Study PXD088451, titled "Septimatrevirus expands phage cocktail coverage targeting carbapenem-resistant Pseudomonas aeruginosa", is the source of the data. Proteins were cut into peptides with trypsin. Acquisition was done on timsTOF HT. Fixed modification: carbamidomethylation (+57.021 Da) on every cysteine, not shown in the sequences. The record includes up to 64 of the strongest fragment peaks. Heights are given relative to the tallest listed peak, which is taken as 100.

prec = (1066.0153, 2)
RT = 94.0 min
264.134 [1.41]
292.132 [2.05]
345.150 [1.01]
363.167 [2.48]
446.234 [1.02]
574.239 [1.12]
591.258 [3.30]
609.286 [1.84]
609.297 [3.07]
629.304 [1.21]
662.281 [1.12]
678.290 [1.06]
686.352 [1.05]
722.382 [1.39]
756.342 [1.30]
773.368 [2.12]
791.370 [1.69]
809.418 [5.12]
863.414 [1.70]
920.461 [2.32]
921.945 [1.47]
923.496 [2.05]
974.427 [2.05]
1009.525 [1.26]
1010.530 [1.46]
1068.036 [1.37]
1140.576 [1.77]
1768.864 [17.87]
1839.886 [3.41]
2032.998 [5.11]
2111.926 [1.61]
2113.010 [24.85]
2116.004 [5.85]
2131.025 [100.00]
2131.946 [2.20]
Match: QYAPMSIAEMSLSLYAAER
Confidence in the match: 0.99
Mods: none | Monoisotopic mass: 2130.0126 Da | Explained intensity: 75% | Bonds covered: 11 of 18 | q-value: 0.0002
Labelled peaks:
prec: 2131.025
y16: 1768.864
y7: 809.418
y17: 1839.886
b5: 591.258
y5: 609.297
b3: 363.167
y17++: 920.461
b7-H2O: 773.368
b2: 292.132
b9-NH3: 974.427
y10: 1140.576
b7: 791.370
y9 isotope: 1010.530
a2: 264.134
y6: 722.382
y9: 1009.525
b5-NH3: 574.239
b6: 678.290
y4: 446.234
b3-H2O: 345.150